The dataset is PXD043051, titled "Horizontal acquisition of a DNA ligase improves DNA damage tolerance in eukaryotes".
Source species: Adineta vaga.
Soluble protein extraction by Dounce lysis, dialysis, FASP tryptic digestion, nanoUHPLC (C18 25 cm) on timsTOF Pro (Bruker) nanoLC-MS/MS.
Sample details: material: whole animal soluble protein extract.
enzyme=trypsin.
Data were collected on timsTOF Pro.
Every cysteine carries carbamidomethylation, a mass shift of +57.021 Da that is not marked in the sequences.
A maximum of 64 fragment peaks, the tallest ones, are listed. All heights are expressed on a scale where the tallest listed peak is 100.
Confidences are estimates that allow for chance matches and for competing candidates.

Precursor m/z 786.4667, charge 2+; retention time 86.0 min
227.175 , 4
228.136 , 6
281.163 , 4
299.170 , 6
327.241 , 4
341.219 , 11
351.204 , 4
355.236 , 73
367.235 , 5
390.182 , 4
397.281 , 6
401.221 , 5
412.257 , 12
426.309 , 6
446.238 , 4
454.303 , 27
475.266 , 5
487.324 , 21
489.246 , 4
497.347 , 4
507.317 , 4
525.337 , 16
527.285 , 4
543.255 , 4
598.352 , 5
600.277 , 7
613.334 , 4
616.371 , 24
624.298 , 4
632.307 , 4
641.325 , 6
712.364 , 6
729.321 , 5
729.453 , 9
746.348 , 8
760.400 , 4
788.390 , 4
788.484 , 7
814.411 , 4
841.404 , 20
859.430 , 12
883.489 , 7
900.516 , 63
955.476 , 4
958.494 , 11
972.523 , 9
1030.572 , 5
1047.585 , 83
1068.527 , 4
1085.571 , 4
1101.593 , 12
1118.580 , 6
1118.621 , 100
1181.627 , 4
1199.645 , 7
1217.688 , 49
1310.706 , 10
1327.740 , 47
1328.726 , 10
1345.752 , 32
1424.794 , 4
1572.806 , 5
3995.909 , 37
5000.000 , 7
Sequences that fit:
* IIQVAFNGLENILK - 99%
Error: +6.7 ppm; Backbone bonds with an ion: 9 of 13; Measured neutral mass: 1570.919 Da; Residues the ladder does not order: N7-G8, I12-K14
Annotation: 487.32 is y4; 616.37 is y5; 729.45 is y6; 900.52 is y8; 1047.59 is y9; 1118.62 is y10; 1217.69 is y11; 1345.75 is y12; 227.18 is b2; 355.24 is b3; 454.30 is b4; 525.34 is b5; 1199.65 is b11; 598.35 is y5-18; 883.49 is y8-17; 1101.59 is y10-17; 1327.74 is y12-18; 1328.73 is y12-17; 1181.63 is b11-18; 327.24 is a3; 426.31 is a4; 497.35 is a5; 228.14 is QV internal; 299.17 is QVA internal; 341.22 is IQV internal; 412.26 is IQVA internal; 446.24 is QVAF internal